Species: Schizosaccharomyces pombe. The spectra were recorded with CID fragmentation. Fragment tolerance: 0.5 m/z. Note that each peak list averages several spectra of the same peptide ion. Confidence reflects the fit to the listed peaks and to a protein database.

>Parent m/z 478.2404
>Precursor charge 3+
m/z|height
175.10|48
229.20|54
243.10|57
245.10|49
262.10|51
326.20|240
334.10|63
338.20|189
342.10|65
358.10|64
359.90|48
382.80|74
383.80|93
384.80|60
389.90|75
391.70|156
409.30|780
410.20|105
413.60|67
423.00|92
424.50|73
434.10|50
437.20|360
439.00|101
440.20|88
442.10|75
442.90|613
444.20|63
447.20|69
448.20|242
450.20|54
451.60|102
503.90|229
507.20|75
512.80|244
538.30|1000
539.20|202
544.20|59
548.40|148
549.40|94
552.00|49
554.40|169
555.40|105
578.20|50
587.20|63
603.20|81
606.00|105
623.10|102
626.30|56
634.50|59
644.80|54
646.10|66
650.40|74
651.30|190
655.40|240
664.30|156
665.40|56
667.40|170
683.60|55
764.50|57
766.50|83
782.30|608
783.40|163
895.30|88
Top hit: VQNPDLDLEAYR (confidence 0.99)
Mods: none; Intensity explained: 55%; Order not shown by the fragments: V1-Q2, P4-D5
Peak assignments: 175.10 is y1, 338.20 is y2, 409.30 is y3, 538.30 is y4, 651.30 is y5, 766.50 is y6, 383.80 is y6(2+), 603.20 is y10(2+), 342.10 is b3, 554.40 is b5, 782.30 is b7, 391.70 is b7(2+), 895.30 is b8, 448.20 is b8(2+), 512.80 is b9(2+), 548.40 is b10(2+), 503.90 is b9-18(2+), 667.40 is b6 or y11(2+), 410.20 is y3 iso1, 539.20 is y4 iso1, 783.40 is b7 iso1